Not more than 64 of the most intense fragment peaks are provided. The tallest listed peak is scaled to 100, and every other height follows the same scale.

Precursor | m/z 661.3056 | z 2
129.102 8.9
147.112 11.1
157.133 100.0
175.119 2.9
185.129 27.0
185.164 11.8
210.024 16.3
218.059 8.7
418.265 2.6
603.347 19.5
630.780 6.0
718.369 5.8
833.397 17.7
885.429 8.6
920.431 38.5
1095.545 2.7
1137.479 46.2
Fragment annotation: 147.112 -> y1 +K | 418.265 -> y4 +ASL | 603.347 -> y6 +GQ | 718.369 -> y7 +D | 833.397 -> y8 +N[+0.9840] | 920.431 -> y9 +S | 1137.479 -> y11 +GC[+57.0215] | 185.129 -> b2 +AI | 129.102 -> y1-H2O | 157.133 -> a2 | 218.059 -> internal GC[+57.0215]
Suggested sequence: AIGC[+57.0215]SN[+0.9840]DGQASLK
Match probability: 99%
PTMs: carbamidomethylation on C4 and deamidation on N6
Calculated mass: 1320.5980 Da
Mass error: -1.0 ppm
Explained intensity: 86%
Source protein: Alanine--tRNA ligase (alaS, Q88EI8)
Residues: 268-280
Taxon: Pseudomonas putida
Precursor neutral mass: 1320.597 Da

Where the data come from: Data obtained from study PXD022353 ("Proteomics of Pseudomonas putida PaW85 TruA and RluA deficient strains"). Biological source: Pseudomonas putida KT2440. Recorded for this sample: strain: PaW85 (KT2440 isogenic); material: whole cells; genotype: truA deletion; medium: M9 glucose + casamino acids; time: mid-log phase. Digest: trypsin. Spectrometer: LTQ Orbitrap XL.